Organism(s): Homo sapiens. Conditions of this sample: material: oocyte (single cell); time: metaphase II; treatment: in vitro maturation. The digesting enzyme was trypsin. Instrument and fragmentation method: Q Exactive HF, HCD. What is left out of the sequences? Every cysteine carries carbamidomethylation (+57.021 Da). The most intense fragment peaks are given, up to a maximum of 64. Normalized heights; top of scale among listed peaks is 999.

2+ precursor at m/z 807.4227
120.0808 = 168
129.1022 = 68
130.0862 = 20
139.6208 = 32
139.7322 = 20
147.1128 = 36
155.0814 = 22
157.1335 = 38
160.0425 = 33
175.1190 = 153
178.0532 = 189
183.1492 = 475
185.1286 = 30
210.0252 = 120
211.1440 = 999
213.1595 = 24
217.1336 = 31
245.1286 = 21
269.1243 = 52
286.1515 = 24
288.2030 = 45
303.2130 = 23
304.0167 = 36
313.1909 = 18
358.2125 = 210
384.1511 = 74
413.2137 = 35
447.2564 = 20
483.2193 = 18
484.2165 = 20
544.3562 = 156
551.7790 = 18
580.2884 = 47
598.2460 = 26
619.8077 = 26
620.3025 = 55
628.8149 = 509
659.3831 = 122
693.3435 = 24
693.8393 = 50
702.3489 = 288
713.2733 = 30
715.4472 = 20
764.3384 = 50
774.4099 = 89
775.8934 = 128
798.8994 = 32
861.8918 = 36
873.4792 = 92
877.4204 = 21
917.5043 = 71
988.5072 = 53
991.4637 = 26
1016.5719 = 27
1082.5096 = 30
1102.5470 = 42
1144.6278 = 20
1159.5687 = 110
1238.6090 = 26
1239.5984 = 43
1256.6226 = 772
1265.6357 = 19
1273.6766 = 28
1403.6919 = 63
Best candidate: PLFPGNDVDDQLKR (99%)
Formula: C71H112N20O23
Monoisotopic mass: 1612.8209 Da
Explained intensity: 79%
Backbone bonds with an ion: 11 of 13
Protein: Cyclin-dependent kinase 5 (CDK5, Q00535)
Precursor neutral mass: 1612.831 Da
Fragment annotation: 120.0808 immonium F, 155.0814 internal PG, 175.1190 y_1, 183.1492 a_2, 211.1440 b_2, 217.1336 internal FP-28, 245.1286 internal FP, 269.1243 internal PGN, 303.2130 y_2, 358.2125 b_3, 384.1511 internal PGND, 483.2193 internal PGNDV, 544.3562 y_4, 551.7790 y_9^2, 580.2884 y_10^2, 598.2460 internal PGNDVD, 619.8077 y_11-18^2, 620.3025 y_11-17^2, 628.8149 y_11^2, 659.3831 y_5, 693.3435 y_12-18^2, 693.8393 y_12-17^2, 702.3489 y_12^2, 774.4099 y_6, 798.8994 precursor-17^2, 873.4792 y_7, 988.5072 y_8, 1102.5470 y_9, 1159.5687 y_10, 1238.6090 y_11-18, 1239.5984 y_11-17, 1256.6226 y_11, 1403.6919 y_12